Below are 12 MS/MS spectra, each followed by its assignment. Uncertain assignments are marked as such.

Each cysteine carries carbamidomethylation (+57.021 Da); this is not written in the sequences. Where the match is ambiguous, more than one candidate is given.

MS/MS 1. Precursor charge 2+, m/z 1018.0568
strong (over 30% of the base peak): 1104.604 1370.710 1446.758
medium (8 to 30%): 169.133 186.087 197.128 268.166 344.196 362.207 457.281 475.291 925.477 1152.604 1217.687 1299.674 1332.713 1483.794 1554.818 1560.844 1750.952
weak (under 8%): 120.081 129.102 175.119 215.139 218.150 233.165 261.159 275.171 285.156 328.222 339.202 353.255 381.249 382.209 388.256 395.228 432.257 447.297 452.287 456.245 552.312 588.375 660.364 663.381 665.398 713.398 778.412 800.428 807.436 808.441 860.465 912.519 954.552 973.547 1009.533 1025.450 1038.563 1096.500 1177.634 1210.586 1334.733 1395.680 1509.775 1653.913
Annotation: y(2) = 218.150; y(3) = 275.171; y(4) = 388.256; y(6) = 663.381; y(7) = 778.412; y(8) = 925.477; y(9) = 1038.563; y(10) = 1152.604; y(11) = 1299.674; y(12) = 1370.710; y(13) = 1483.794; y(14) = 1554.818; y(15) = 1653.913; y(16) = 1750.952; b(2) = 186.087; b(3) = 285.156; b(4) = 382.209; b(6) = 552.312; b(7) = 665.398; y(1)-H2O = 129.102; p-NH3 2+ = 1009.533; PVA internal = 268.166; PVAI internal = 381.249; PVAIA internal = 452.287; imm. F = 120.081
Proposed peptides:
  ANVPVAIAFNLFDQFLGAK, 99%
Modified residues: none
Elemental formula: C97H147N23O25
Calculated monoisotopic mass: 2034.0938 Da
Bond coverage: 15 of 18
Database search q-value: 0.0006
Observed mass: 2034.099 Da

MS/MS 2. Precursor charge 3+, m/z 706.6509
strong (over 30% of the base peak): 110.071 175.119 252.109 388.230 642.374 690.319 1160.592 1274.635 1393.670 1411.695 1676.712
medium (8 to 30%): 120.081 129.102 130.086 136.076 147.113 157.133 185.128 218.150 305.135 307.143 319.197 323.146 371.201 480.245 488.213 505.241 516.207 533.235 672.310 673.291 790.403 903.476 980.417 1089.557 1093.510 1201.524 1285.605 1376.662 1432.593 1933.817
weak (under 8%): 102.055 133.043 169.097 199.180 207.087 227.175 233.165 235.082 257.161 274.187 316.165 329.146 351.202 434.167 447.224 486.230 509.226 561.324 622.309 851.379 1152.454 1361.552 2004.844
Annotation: y(1) = 147.113; y(2) = 307.143; y(9) = 1201.524; y(10) = 1361.552; y(11) = 1432.593; y(13) = 1676.712; y(16) = 1933.817; y(17) = 2004.844; b(2) = 185.128; y(1)-H2O = 129.102; y(1)-NH3 = 130.086; a(2) = 157.133; PFA internal = 316.165; AAGE internal = 329.146; imm. E = 102.055; imm. H = 110.071; imm. F = 120.081; imm. C(cam) = 133.043
Proposed peptides:
  IAAGEPFACPLHQCCVCK, 90%
Modified residues: only the fixed ones
Elemental formula: C89H140N26O26S4
Calculated monoisotopic mass: 2116.9315 Da
Bond coverage: 8 of 17
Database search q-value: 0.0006
Observed mass: 2116.931 Da

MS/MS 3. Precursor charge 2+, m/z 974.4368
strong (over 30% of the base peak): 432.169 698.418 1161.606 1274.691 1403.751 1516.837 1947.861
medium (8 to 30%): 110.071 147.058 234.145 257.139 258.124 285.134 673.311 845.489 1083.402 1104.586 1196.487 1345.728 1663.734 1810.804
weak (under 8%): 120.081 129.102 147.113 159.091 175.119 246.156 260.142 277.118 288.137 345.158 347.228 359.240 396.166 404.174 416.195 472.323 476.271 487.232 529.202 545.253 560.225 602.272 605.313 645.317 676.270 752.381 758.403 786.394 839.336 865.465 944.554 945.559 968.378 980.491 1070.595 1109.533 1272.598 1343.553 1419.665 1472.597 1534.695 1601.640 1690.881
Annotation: y(1) = 147.113; y(2) = 234.145; y(3) = 347.228; y(4) = 476.271; y(5) = 605.313; y(6) = 752.381; y(7) = 865.465; y(8) = 980.491; y(9) = 1109.533; y(10) = 1272.598; y(11) = 1419.665; y(12) = 1534.695; y(13) = 1663.734; y(14) = 1810.804; b(2) = 285.134; b(4) = 529.202; b(5) = 676.270; b(6) = 839.336; b(7) = 968.378; b(8) = 1083.402; b(9) = 1196.487; b(10) = 1343.553; b(11) = 1472.597; b(12) = 1601.640; y(1)-H2O = 129.102; b(3)-H2O = 396.166; a(2) = 257.139; p = 1947.861; imm. H = 110.071; imm. F = 120.081
Proposed peptides:
  HFEDFYEDLFEELSK, 98%
Modified residues: none
Elemental formula: C91H122N18O30
Calculated monoisotopic mass: 1946.8574 Da
Bond coverage: 14 of 14
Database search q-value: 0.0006
Observed mass: 1946.859 Da

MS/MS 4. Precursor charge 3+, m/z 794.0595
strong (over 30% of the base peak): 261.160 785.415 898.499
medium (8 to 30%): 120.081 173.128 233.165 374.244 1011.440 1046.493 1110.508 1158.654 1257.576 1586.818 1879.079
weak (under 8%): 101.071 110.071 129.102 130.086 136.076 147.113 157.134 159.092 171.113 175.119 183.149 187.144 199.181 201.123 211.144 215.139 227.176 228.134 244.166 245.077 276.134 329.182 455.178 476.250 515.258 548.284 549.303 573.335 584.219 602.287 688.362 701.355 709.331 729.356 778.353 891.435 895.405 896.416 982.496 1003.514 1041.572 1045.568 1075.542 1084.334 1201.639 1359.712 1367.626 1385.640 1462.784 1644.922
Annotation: y(1) = 175.119; y(4) = 515.258; y(5) = 602.287; y(6) = 701.355; y(9) = 1046.493; y(9)-CH4SO = 982.496; a(2) = 129.102; imm. F = 120.081; imm. Y = 136.076
Proposed peptides:
  VGIFDADVYGPSLPTM[+15.9949]VSPENR, 60%
  anything else, 40%
Observed mass: 2379.157 Da

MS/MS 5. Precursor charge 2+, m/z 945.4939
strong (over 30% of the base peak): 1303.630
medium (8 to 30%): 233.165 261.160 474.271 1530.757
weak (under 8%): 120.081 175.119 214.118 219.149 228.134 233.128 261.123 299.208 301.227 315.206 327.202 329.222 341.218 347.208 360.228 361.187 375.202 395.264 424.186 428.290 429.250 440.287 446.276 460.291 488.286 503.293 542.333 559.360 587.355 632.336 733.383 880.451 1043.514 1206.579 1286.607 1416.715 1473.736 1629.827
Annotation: y(1) = 175.119; y(4) = 503.293; y(5) = 632.336; y(6) = 733.383; y(7) = 880.451; y(8) = 1043.514; y(9) = 1206.579; y(10) = 1303.630; y(11) = 1416.715; y(12) = 1473.736; y(13) = 1530.757; y(14) = 1629.827; b(2) = 261.160; b(3) = 360.228; b(5) = 474.271; b(6) = 587.355; y(10)-NH3 = 1286.607; a(2) = 233.165; a(5) = 446.276; a(6) = 559.360; VGG internal = 214.118; GGL internal = 228.134; PY-CO internal = 233.128; PY internal = 261.123; VGGL internal = 327.202; FVGG internal = 361.187; PYY internal = 424.186; imm. F = 120.081
Proposed peptides:
  IFVGGLPYYFTESQIR, 99%
Modified residues: none
Elemental formula: C91H132N20O24
Calculated monoisotopic mass: 1888.9723 Da
Bond coverage: 12 of 15
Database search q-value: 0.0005
Observed mass: 1888.973 Da

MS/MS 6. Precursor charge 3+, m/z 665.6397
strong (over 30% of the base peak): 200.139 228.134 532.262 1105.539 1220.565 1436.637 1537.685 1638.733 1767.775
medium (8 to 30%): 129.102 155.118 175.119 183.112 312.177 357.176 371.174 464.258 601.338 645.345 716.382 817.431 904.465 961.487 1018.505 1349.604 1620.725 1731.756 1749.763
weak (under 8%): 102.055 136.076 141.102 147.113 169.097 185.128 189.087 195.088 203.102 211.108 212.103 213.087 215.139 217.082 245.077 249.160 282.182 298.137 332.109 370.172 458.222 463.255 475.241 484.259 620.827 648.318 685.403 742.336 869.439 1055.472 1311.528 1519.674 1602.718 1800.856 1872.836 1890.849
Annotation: y(1) = 175.119; y(2) = 312.177; y(3) = 475.241; y(4) = 532.262; y(5) = 645.345; y(6) = 716.382; y(7) = 817.431; y(8) = 904.465; y(9) = 961.487; y(10) = 1018.505; y(11) = 1105.539; y(12) = 1220.565; y(13) = 1349.604; y(14) = 1436.637; y(15) = 1537.685; y(16) = 1638.733; y(17) = 1767.775; b(2) = 228.134; b(3) = 357.176; b(4) = 458.222; y(15)-H2O = 1519.674; y(16)-H2O = 1620.725; y(17)-H2O = 1749.763; b(2)-NH3 = 211.108; a(2) = 200.139; AI internal = 185.128; TS internal = 189.087; TT internal = 203.102; SE internal = 217.082; ED internal = 245.077; SED internal = 332.109; imm. E = 102.055; imm. Y = 136.076
Proposed peptides:
  NLETTSEDSGGSTAIGYHR, 99%
Modified residues: none
Elemental formula: C81H127N25O34
Calculated monoisotopic mass: 1993.8977 Da
Bond coverage: 17 of 18
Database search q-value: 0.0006
Observed mass: 1993.897 Da

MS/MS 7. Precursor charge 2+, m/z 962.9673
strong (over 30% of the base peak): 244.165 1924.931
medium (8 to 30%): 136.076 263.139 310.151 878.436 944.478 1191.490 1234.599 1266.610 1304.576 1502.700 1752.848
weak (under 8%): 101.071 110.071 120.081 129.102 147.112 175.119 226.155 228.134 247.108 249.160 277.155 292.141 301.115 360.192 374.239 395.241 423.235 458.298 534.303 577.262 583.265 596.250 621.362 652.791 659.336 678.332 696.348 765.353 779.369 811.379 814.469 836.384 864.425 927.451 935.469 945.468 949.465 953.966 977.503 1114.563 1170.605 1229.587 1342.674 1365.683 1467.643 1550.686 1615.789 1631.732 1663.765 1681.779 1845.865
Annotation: y(1) = 147.112; y(2) = 244.165; y(4) = 458.298; y(5) = 621.362; y(9) = 1114.563; y(10) = 1229.587; y(11) = 1342.674; y(12) = 1502.700; y(13) = 1615.789; y(14) = 1752.848; y(15) 2+ = 927.451; b(3) = 310.151; b(4) = 423.235; b(5) = 583.265; b(6) = 696.348; b(7) = 811.379; b(10) = 1191.490; b(10) 2+ = 596.250; b(11) = 1304.576; b(11) 2+ = 652.791; b(12) = 1467.643; b(14) = 1681.779; y(1)-H2O = 129.102; y(2)-H2O = 226.155; b(3)-H2O = 292.141; b(13)-H2O = 1550.686; b(14)-H2O = 1663.765; a(4) = 395.241; p-H2O 2+ = 953.966; p = 1924.931; YI-CO internal = 249.160; YI internal = 277.155; imm. H = 110.071; imm. Y = 136.076
Proposed peptides:
  ATHICLDCGYIYTLPK, 99%
Modified residues: only the fixed ones
Elemental formula: C86H133N21O25S2
Calculated monoisotopic mass: 1923.9223 Da
Bond coverage: 12 of 15
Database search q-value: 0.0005
Observed mass: 1923.920 Da

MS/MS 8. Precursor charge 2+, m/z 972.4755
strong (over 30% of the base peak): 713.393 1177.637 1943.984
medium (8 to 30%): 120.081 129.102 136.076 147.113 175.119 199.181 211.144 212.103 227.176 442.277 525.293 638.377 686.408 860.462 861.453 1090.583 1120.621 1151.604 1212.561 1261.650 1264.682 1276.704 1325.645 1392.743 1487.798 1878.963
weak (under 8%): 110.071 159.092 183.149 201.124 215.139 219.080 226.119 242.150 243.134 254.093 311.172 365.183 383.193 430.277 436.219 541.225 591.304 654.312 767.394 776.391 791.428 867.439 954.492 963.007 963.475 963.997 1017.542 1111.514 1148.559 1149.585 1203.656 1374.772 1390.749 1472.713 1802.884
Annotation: y(1) = 175.119; y(7) = 867.439; y(9) = 1111.514; y(10) = 1212.561; y(11) = 1325.645; y(12) = 1472.713; b(2) = 243.134; y(10)-CH4SO = 1148.559; y(11)-CH4SO = 1261.650; b(4)-H2O = 383.193; a(2) = 215.139; p-H2O 2+ = 963.475; imm. F = 120.081
Proposed peptides:
  ELGTAFLTEDGLFDM[+15.9949]IR, 90%
Modified residues: oxidation on M15
Elemental formula: C86H134N20O29S
Calculated monoisotopic mass: 1942.9346 Da
Bond coverage: 7 of 16
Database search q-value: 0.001
Observed mass: 1942.936 Da

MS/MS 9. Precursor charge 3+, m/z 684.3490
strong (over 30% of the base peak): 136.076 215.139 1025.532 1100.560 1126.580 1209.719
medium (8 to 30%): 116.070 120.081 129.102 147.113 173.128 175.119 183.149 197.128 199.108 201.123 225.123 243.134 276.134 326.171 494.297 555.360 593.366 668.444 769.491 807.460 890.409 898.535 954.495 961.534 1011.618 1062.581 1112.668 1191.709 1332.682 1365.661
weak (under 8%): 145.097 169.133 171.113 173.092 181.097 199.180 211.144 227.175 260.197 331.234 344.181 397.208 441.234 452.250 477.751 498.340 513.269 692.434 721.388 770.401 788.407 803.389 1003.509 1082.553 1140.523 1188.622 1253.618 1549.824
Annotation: y(1) = 147.113; y(4) = 452.250; y(7) = 803.389; y(9) = 1003.509; y(10) = 1100.560; b(2) = 201.123; b(8) = 788.407; y(1)-H2O = 129.102; y(2)-NH3 2+ = 116.070; y(10)-H2O = 1082.553; b(8)-H2O = 770.401; a(2) = 173.128; imm. F = 120.081; imm. Y = 136.076
Proposed peptides:
  VTSSVVNTYPLSSYTFGTK, 90%
Modified residues: none
Elemental formula: C93H143N21O31
Calculated monoisotopic mass: 2050.0259 Da
Bond coverage: 7 of 18
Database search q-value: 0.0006
Observed mass: 2050.025 Da

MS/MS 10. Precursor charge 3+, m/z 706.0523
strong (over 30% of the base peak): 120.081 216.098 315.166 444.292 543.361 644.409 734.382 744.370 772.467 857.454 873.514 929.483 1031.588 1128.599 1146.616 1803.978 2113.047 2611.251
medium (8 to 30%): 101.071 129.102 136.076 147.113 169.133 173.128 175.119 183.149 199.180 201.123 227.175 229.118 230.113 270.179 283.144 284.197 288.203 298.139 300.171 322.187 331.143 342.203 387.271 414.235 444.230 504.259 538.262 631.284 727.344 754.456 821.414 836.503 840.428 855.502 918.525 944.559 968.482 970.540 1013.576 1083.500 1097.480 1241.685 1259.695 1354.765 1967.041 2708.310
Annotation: y(1) = 175.119; y(2) = 288.203; y(3) = 387.271; y(4) = 444.292; y(5) = 543.361; y(6) = 644.409; y(7) = 772.467; y(8) = 873.514; y(9) = 944.559; y(10) = 1031.588; y(11) = 1146.616; y(12) = 1259.695; b(2) = 216.098; b(3) = 315.166; b(4) = 414.235; b(6) = 631.284; b(7) = 744.370; b(8) = 857.454; b(9) = 970.540; y(7)-H2O = 754.456; y(8)-H2O = 855.502; y(10)-H2O = 1013.576; y(11)-H2O = 1128.599; y(12)-H2O = 1241.685; y(13)-H2O = 1354.765; b(3)-NH3 = 298.139; b(7)-NH3 = 727.344; b(8)-NH3 = 840.428; TV-CO internal = 173.128; LL-CO internal = 199.180; TV internal = 201.123; LL internal = 227.175; ID internal = 229.118; TQ internal = 230.113; GVI internal = 270.179; GLL internal = 284.197; CGL internal = 331.143; LID internal = 342.203; CGLL internal = 444.230; imm. Q = 101.071
Proposed peptides:
  TNVVCGLLIDSATQTVGVIR, 99%
Modified residues: only the fixed ones
Elemental formula: C90H158N26O30S
Calculated monoisotopic mass: 2115.1358 Da
Bond coverage: 17 of 19
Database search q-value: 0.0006
Observed mass: 2115.135 Da

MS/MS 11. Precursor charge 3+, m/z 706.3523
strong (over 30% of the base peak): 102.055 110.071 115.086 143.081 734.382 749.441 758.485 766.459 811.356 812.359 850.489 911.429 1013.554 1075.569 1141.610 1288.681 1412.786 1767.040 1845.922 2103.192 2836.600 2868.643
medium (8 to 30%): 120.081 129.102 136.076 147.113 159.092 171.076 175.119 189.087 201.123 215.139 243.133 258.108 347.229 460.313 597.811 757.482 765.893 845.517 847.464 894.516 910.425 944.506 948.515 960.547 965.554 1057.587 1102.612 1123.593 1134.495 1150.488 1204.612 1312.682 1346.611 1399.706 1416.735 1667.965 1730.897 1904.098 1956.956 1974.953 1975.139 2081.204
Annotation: y(1) = 175.119; y(6) = 749.441; y(7) = 850.489; y(8) = 1013.554; y(9) = 1141.610; y(10) = 1288.681; y(11) = 1416.735; y(12) 2+ = 765.893; y(14) = 1730.897; y(15) = 1845.922; y(16) = 1974.953; b(2) = 143.081; y(9)-H2O = 1123.593; y(11)-NH3 = 1399.706; y(16)-H2O = 1956.956; b(8)-H2O = 811.356; a(2) = 115.086; imm. E = 102.055; imm. H = 110.071; imm. F = 120.081; imm. Y = 136.076
Proposed peptides:
  AAEDSLNQFQYTPQHLVR, 99%
Modified residues: none
Elemental formula: C93H141N27O30
Calculated monoisotopic mass: 2116.0338 Da
Bond coverage: 11 of 17
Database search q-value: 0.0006
Observed mass: 2116.035 Da

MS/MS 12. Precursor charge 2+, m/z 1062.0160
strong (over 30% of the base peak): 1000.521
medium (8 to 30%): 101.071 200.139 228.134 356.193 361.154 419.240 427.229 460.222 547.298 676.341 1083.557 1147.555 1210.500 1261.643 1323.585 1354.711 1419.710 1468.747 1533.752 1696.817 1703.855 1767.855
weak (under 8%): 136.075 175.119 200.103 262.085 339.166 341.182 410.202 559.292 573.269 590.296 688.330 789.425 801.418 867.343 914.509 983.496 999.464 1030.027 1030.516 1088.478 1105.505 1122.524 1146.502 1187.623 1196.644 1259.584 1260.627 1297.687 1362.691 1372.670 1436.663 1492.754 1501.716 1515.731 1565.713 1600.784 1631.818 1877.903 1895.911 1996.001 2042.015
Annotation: y(1) = 175.119; y(3) = 419.240; y(4) = 547.298; y(5) = 676.341; y(6) = 789.425; y(8) = 1000.521; y(9) = 1147.555; b(2) = 228.134; b(3) = 356.193; b(4) = 427.229; b(5) = 590.296; b(10) = 1122.524; y(8)-NH3 = 983.496; y(9)-CH4SO = 1083.557; y(10)-CH4SO = 1196.644; y(11)-CH4SO = 1297.687; y(12)-CH4SO = 1354.711; y(13)-CH4SO = 1468.747; y(13)-NH3 = 1515.731; y(14)-CH4SO = 1631.818; b(3)-NH3 = 339.166; b(4)-NH3 = 410.202; b(5)-NH3 = 573.269; b(10)-NH3 = 1105.505; a(2) = 200.139; QA internal = 200.103; imm. Q = 101.071; imm. Y = 136.075
Proposed peptides:
  NLQAYNGTLM[+15.9949]PNIEQPFR picked at isotope +1, 90%
Modified residues: oxidation on M10
Elemental formula: C93H144N26O29S
Calculated monoisotopic mass: 2121.0313 Da
Bond coverage: 11 of 17
Observed mass: 2122.017 Da (M+1 peak)

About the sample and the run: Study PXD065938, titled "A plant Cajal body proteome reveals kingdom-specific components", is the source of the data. The sample derives from Nicotiana benthamiana. The digestion used trypsin. These are deconvoluted peaks, so an ion of higher charge, the precursor included, can appear at its 1+ m/z.